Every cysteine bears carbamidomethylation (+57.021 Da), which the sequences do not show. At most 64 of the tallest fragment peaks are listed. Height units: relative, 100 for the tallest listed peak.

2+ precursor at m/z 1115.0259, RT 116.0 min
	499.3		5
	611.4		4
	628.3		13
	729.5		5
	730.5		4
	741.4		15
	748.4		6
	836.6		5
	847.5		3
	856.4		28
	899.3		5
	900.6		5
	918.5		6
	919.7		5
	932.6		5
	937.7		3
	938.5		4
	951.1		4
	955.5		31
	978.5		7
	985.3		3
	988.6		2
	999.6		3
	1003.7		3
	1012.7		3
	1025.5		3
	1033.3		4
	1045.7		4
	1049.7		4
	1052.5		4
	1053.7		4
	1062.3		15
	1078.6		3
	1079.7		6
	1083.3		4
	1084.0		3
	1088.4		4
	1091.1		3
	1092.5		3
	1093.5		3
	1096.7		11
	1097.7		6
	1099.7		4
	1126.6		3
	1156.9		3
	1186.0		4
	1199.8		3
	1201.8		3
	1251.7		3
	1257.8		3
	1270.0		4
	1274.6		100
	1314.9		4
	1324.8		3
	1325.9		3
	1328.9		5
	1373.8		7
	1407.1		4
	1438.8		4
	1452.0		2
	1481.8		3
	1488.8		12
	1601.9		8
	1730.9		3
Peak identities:
499.3: b(5)
611.4: b(6)-17
628.3: b(6)
741.4: b(7)
748.4: y(6)
847.5: y(7)
856.4: b(8)
938.5: b(9)-17
955.5: b(9)
978.5: y(8)
1049.7: y(9)
1052.5: b(10)
1251.7: b(12)
1274.6: y(11)
1373.8: y(12)
1481.8: b(14)
1488.8: y(13)
1601.9: y(14)
1730.9: y(15)
Candidate peptides:
  [Delta:H(2)C(2)]-ASENAEIDVPQAMVDTELDR (80%)

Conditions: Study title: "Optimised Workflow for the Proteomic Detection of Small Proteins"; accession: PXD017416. Derived from Bacillus subtilis subsp. subtilis str. 168. The digesting enzyme was trypsin. Spectra were acquired by CID fragmentation. Fragment masses are of low resolution, good to about 0.5 m/z.